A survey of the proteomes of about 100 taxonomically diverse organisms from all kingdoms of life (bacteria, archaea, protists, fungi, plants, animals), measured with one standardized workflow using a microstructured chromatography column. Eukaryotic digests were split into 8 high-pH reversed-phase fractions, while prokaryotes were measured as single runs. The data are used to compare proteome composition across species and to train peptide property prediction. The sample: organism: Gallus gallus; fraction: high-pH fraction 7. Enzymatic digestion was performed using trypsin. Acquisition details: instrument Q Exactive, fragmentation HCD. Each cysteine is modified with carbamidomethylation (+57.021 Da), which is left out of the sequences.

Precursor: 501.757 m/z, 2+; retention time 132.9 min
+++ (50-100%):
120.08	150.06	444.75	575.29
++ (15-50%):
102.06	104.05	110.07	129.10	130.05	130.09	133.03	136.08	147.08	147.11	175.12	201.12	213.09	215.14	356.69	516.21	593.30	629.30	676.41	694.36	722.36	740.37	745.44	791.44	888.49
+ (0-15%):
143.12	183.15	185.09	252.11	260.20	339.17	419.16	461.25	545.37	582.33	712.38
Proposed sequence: ELVHNFLM (prob. 70%)
Fragment annotation: immonium F = 120.08; y_1 = 150.06; b_5-H2O = 575.29; b_6 = 740.37; b_6-H2O = 722.36; immonium M = 104.05; immonium H = 110.07; b_5 = 593.30; a_1 = 102.06; a_2 = 215.14; a_6 = 712.38; b_4-H2O = 461.25; int. HN = 252.11